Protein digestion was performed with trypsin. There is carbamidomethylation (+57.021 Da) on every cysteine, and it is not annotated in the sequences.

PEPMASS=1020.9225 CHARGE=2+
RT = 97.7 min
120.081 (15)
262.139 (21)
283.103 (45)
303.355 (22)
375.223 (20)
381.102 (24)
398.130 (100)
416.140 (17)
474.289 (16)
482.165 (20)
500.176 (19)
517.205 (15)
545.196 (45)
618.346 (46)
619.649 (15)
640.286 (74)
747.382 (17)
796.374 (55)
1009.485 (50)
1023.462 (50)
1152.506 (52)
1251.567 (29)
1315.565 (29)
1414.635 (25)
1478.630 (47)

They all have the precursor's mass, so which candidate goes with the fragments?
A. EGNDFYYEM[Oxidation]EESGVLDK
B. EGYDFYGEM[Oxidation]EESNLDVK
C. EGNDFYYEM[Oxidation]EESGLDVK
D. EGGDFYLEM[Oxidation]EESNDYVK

Option: A; peptide: EGNDFYYEM[Oxidation]EESGVLDK. b and y ions with a match: 10 for A, 1 for B, 8 for C and 0 for D.

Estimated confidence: confident
Fragment assignments:
262.139  y2
375.223  y3
474.289  y4
618.346  y6
747.382  y7
1023.462  y9
1152.506  y10
1315.565  y11
1478.630  y12
416.140  b4
1251.567  y11-CH4SO
1414.635  y12-CH4SO
283.103  b3-H2O
398.130  b4-H2O
545.196  b5-H2O
120.081  immonium F